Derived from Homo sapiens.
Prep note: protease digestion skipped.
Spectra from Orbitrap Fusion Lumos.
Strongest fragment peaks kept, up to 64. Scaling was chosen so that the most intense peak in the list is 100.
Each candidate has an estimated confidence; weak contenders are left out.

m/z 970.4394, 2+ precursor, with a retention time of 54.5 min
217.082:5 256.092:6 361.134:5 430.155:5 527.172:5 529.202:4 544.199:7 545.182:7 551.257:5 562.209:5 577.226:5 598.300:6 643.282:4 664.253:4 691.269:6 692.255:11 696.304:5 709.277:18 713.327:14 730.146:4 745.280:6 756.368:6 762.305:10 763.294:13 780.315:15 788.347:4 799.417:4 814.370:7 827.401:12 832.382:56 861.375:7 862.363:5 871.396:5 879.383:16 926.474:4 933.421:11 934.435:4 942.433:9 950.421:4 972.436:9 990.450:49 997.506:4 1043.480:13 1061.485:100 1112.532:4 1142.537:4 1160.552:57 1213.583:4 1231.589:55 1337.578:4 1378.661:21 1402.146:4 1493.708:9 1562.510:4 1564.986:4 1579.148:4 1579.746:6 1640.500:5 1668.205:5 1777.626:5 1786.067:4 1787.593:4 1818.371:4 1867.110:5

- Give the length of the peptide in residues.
  Peptide length = 19 residues.

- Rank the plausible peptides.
  DTGSSNFAVAGTPHSYIDT
Assignment confidence: firm, 99%
Alternatives: none close

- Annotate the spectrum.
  {"b(2)": 217.082, "b(3)-H2O": 256.092, "b(4)": 361.134, "b(5)-H2O": 430.155, "b(6)-H2O": 544.199, "b(6)-NH3": 545.182, "b(6)": 562.209, "PHSYI internal": 598.300, "b(7)-H2O": 691.269, "b(7)-NH3": 692.255, "b(7)": 709.277, "PHSYID internal": 713.327, "b(8)-H2O": 762.305, "b(8)-NH3": 763.294, "b(8)": 780.315, "y(7)-H2O": 814.370, "y(7)": 832.382, "b(9)-H2O": 861.375, "b(9)-NH3": 862.363, "b(9)": 879.383, "y(8)": 933.421, "b(10)": 950.421, "y(9)-H2O": 972.436, "y(9)": 990.450, "y(10)-H2O": 1043.480, "y(10)": 1061.485, "y(11)-H2O": 1142.537, "y(11)": 1160.552, "y(12)-H2O": 1213.583, "y(12)": 1231.589, "y(13)": 1378.661, "y(15)": 1579.746}

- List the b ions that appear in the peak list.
  b2, b4, b6, b7, b8, b9 and b10.

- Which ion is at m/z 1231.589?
  m/z 1231.589 = y(12); the last 12 residues (AVAGTPHSYIDT), charge 1+.

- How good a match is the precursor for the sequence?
  Against the calculated m/z of 970.4371, the error is +2.4 ppm.